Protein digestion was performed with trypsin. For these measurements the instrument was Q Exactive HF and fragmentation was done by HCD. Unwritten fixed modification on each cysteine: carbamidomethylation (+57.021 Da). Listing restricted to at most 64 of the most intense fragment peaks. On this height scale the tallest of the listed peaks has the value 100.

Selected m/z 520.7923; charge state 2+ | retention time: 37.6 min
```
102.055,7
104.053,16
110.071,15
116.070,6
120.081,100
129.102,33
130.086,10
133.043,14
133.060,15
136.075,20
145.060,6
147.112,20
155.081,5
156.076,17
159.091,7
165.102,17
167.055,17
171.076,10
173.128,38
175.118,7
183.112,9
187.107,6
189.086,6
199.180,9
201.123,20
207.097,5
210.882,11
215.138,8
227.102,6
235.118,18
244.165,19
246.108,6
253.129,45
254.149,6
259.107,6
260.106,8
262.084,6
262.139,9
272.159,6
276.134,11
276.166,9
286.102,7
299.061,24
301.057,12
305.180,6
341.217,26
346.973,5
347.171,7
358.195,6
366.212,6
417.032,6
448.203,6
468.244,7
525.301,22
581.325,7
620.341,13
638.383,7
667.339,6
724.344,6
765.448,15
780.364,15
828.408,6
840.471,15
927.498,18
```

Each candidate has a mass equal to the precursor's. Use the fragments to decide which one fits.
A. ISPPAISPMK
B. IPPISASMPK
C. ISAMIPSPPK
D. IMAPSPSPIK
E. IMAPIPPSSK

Choose C, ISAMIPSPPK.

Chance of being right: 0.99
Annotated peaks: a2 = 173.13, y1-H2O = 129.10, y3 = 341.22, y5 = 525.30, y1 = 147.11, b2 = 201.12, y2 = 244.17, y9 = 927.50, immonium M = 104.05, y1-NH3 = 130.09, b2-H2O = 183.11, y6 = 638.38, b3-H2O = 254.15, b3 = 272.16